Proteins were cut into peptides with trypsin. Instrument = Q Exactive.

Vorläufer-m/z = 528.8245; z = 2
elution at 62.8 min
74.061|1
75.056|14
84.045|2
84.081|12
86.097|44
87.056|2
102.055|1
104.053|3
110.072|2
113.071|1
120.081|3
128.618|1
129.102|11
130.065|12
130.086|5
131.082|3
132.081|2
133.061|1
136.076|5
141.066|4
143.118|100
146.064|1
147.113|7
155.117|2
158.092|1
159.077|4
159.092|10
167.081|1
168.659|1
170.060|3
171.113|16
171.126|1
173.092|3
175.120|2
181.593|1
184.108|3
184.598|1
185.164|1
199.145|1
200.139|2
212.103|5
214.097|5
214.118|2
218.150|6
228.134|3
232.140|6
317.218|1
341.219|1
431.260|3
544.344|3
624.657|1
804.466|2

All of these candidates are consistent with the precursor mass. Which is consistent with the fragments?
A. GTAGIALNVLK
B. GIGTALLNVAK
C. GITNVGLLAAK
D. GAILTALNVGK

(B)

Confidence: confident
Identified fragments:
m/z 143.118: a2
m/z 86.097: imm(L/I)
m/z 171.113: b2
m/z 84.081: imm(K-NH3)
m/z 129.102: y1-H2O
m/z 147.113: y1
m/z 218.150: y2
m/z 130.086: y1-NH3
m/z 159.077: internal-GT
m/z 141.066: internal-GT-H2O
m/z 544.344: y5
m/z 173.092: internal-TA
m/z 131.082: internal-GT-CO
m/z 228.134: b3
m/z 431.260: y4
m/z 214.118: internal-NV
m/z 200.139: a3
m/z 87.056: imm(N)
m/z 341.219: internal-LLN
m/z 317.218: y3
m/z 74.061: imm(T)